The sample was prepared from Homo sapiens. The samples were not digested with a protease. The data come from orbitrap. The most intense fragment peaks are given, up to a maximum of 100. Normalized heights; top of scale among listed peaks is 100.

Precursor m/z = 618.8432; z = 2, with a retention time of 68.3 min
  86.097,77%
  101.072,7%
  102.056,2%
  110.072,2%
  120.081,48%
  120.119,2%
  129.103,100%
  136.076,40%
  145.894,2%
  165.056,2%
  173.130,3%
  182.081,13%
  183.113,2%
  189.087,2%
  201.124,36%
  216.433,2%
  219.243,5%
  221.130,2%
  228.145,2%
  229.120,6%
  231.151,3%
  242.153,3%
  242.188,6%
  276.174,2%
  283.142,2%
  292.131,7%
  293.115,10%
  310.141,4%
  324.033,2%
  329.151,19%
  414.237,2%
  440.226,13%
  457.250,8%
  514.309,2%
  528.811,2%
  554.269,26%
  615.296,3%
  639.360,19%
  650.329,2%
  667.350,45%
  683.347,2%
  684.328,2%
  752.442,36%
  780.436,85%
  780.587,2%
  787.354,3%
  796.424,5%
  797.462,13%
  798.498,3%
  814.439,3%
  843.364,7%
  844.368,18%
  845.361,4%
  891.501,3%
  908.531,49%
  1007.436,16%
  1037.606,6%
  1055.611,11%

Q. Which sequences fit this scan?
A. RAPDNIIKFY 99%

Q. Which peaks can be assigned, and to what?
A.
Imm-L/I	86.097
Imm-F	120.081
Imm-Y	136.076
y1	182.081
b2	228.145
IK internal	242.188
y2	329.151
b4	440.226
y3	457.250
b5	554.269
a6	639.360
b6-NH3	650.329
b6	667.350
a7	752.442
b7	780.436
y6	797.462
b8-NH3	891.501
b8	908.531
b9	1055.611

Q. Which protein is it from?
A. GON-4-like protein (GON4L, Q3T8J9), residues 875 to 884; number of other genes with the same peptide: 1.

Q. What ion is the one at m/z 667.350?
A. That peak, m/z 667.350, is b6: the first 6 residues (RAPDNI), charge 1+.

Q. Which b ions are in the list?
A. b2, b4, b5, b6, b7, b8 and b9.

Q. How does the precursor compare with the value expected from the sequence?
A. The m/z should be 618.8404 in theory, so the error is +4.5 ppm.